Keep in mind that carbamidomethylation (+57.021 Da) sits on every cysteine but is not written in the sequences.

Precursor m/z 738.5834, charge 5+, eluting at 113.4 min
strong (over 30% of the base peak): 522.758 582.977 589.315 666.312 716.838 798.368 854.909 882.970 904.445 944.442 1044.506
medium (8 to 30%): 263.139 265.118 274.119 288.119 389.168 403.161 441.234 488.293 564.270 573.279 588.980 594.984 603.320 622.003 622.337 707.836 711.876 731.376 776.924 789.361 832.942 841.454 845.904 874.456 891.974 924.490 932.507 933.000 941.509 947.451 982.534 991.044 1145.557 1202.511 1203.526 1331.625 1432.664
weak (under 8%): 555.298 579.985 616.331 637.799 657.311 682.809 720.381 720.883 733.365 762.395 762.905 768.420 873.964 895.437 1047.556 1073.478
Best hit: QIGKQEGGPFKAPTIETVVLYTGETPSEQDQGKR
Est. probability: 90%
Calculated mass: 3687.8744 Da
Mass error: +1.7 ppm
Bonds covered: 16 of 33
Protein: Large ribosomal subunit protein bL32m (MRPL32, Q9BYC8)
Protein positions: 140-173
Organism: Homo sapiens
Measured neutral mass: 3687.881 Da
Order not fixed by the main ion series: Q1-T14, S27-E28, Q31-R34
Fragment assignments: y9 = 1044.506 | y14(2+) = 798.368 | y13(2+) = 716.838 | b17-H2O(2+) = 882.970 | y12(2+) = 666.312 | y9(2+) = 522.758 | y15(2+) = 854.909 | y16(2+) = 904.445 | b17(2+) = 891.974 | b18(2+) = 941.509 | y10(2+) = 573.279 | y10 = 1145.557 | b18-NH3(2+) = 933.000 | y4 = 488.293 | b18-H2O(2+) = 932.507 | b19(2+) = 991.044 | y14-H2O(2+) = 789.361 | b17(3+) = 594.984 | b16(2+) = 841.454 | TGE internal = 288.119 | y6 = 731.376 | y12 = 1331.625 | b15(2+) = 776.924 | b19-NH3(2+) = 982.534 | y15-H2O(2+) = 845.904 | y13-H2O(2+) = 707.836 | y8 = 947.451 | y13 = 1432.664 | y10-H2O(2+) = 564.270 | b14-NH3(2+) = 711.876 | y5 = 603.320 | YT internal = 265.118 | b16-NH3(2+) = 832.942 | PTIE internal = 441.234 | TGET internal = 389.168 | b14(2+) M+1 = 720.883 | y12-H2O(2+) = 657.311 | b14(2+) = 720.381 | y16-H2O(2+) = 895.437 | b15-NH3(2+) = 768.420 | y11(2+) = 637.799

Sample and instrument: Species in the dataset: Homo sapiens and Mus musculus. The digestion used trypsin. Spectra from Q Exactive.